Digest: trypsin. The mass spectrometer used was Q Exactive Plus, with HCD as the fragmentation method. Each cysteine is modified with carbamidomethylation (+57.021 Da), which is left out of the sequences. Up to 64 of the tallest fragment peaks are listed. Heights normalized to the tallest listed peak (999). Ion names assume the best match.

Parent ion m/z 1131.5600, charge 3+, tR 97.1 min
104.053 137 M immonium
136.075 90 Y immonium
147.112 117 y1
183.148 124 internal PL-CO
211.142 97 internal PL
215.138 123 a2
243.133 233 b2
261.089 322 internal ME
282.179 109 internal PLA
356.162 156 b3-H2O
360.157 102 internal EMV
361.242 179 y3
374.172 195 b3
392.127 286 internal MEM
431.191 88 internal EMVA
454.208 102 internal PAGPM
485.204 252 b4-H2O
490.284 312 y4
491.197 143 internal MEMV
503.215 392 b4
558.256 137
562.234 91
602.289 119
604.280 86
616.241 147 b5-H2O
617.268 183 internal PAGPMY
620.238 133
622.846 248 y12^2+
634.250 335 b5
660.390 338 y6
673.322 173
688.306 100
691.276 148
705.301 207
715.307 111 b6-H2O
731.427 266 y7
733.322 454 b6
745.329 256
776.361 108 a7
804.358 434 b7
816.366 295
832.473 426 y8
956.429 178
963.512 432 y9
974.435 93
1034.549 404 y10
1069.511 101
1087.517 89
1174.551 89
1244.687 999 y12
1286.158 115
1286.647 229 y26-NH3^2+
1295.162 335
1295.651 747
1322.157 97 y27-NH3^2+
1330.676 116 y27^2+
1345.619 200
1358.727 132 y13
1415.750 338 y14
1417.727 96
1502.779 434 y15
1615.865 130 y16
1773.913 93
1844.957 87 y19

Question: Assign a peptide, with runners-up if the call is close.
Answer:
1. EIMEMVAPAGPMYQAGTLSGNPLAMTAGIETLK	99%

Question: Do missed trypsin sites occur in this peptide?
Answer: Missed cleavages: none.

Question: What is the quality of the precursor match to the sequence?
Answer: Expected m/z 1131.5585; deviation +1.3 ppm.